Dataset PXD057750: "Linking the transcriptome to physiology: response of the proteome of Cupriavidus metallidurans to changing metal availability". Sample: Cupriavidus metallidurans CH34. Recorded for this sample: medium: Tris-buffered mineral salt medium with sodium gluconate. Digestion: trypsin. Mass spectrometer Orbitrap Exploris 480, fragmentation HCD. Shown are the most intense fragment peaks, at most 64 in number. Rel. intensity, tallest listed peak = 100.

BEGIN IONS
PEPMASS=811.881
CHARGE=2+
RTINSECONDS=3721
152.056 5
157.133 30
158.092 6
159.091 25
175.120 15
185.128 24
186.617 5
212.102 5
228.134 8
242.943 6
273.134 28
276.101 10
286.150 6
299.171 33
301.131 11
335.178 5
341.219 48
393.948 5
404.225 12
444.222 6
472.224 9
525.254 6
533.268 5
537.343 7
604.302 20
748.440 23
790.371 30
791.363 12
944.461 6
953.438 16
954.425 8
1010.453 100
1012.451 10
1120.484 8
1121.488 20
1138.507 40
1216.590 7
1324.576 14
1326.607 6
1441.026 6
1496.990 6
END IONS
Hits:
1. ALNWQGYGEAETQR (99%)
Mods: none | Chemical formula: C70H103N21O24 | Theoretical neutral mass: 1621.7485 Da | Intensity explained: 69% | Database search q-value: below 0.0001 | Source protein: Transcriptional regulator, TetR family (Rmet_5593, Q1LBM4) | Residues: 198-211 | Residues the ladder does not order: A1-L2, G8-E9, T12-Q13
Fragment annotation:
mz,ion
157.133,a(2)
158.092,y(1)-17
159.091,imm W
175.120,y(1)
185.128,b(2)
228.134,int(LN)
273.134,int(NW-28)
286.150,y(2)-17
299.171,b(3)
301.131,int(NW)
404.225,y(3)
533.268,y(4)
604.302,y(5)
790.371,y(7)
953.438,y(8)
1010.453,y(9)
1120.484,y(10)-18
1121.488,y(10)-17
1138.507,y(10)
1324.576,y(11)